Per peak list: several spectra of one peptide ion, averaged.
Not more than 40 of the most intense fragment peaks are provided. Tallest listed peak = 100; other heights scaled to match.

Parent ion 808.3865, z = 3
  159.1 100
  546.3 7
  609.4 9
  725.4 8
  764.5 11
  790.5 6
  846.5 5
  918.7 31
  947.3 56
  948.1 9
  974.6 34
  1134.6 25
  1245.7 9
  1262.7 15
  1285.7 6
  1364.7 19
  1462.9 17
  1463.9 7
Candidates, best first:
  TGWADGPEFVTQC(cam)PIRPGGSYK - 0.90
Chemical formula: C108H159N29O33S
Intensity explained: 57%
Cleavages seen: 7 of 21
Ions assigned: 725.4 [b13++], 764.5 [y7], 918.7 [y16++], 947.3 [y17++], 974.6 [y9], 1134.6 [y10], 1245.7 [y11-NH3], 1262.7 [y11], 1462.9 [y13], 1463.9 [y13 iso1]

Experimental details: Source organism: Zea mays. Which fragmentation method? HCD. Low-resolution MS/MS; allow 0.5 m/z on fragment masses.